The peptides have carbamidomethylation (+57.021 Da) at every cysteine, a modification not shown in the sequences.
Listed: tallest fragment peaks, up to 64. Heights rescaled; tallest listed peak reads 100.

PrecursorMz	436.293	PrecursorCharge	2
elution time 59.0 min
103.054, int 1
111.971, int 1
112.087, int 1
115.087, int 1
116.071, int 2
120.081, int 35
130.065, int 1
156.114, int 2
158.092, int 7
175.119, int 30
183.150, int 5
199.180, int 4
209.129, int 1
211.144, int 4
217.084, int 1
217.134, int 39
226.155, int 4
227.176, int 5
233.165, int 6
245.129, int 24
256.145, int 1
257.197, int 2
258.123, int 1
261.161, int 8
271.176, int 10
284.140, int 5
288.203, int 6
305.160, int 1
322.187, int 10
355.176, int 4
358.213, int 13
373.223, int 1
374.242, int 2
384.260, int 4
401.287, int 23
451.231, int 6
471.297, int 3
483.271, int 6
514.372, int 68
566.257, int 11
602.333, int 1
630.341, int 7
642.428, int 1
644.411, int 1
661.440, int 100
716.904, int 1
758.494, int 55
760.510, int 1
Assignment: IPFLILR
Confidence in the match: 95%
PTMs: none | Formula: C44H74N10O8 | Monoisotopic mass: 870.5691 Da | Matched intensity: 86% | Residues the ladder does not order: none
Explained peaks: 112.087 Imm-R-NH3, 120.081 Imm-F, 158.092 y1-NH3, 175.119 y1, 183.150 a2, 199.180 int. LI-CO, 211.144 b2, 217.134 int. PF-CO, 227.176 int. LI, 233.165 int. FL-CO, 245.129 int. PF, 261.161 int. FL, 271.176 y2-NH3, 288.203 y2, 358.213 b3, 374.242 int. FLI, 384.260 y3-NH3, 401.287 y3, 471.297 b4, 514.372 y4, 644.411 y5-NH3, 661.440 y5, 758.494 y6
Another precursor seems to contribute: KPWAFLDEFR, 3+, precursor 436.90. Ions: 226.155 b2, 322.187 y2, 451.231 y3, 483.271 b4, 566.257 y4, 630.341 b5

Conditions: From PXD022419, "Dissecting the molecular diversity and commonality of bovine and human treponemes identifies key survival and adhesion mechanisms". Recorded for this sample: organism: Treponema pedis; material: cell pellet. Proteolytic enzyme: trypsin. Spectrometer: Q Exactive.